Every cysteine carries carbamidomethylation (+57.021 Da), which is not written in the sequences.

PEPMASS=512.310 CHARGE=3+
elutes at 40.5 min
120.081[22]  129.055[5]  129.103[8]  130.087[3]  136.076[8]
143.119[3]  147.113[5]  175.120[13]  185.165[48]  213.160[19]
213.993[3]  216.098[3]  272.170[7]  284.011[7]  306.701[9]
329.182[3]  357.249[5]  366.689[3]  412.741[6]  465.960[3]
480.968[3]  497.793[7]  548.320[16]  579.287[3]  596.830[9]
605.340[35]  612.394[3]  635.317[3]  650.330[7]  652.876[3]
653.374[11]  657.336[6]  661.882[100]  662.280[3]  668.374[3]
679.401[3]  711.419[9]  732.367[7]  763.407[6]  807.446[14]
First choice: LVLNTAVPDRLPAR
Estimated confidence: confident, 99%
Formula: C68H119N21O19
Theoretical neutral mass: 1533.8991 Da
Intensity explained: 71%
Cleavages seen: 8 of 13
Taxon: Homo sapiens
Measured neutral mass: 1533.908 Da
Assignments: {"y1": 175.120, "a2": 185.165, "b2": 213.160, "int. NT": 216.098, "y5^2": 306.701, "int. LNT": 329.182, "y7^2": 412.741, "y9^2": 497.793, "y10^2": 548.320, "y11-NH3^2": 596.830, "y11^2": 605.340, "y5": 612.394, "y12-H2O^2": 652.876, "y12-NH3^2": 653.374, "y12^2": 661.882, "y13^2": 711.419, "y7-NH3": 807.446}

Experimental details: Sample origin: Homo sapiens. Protease: trypsin. The fragments were produced by HCD.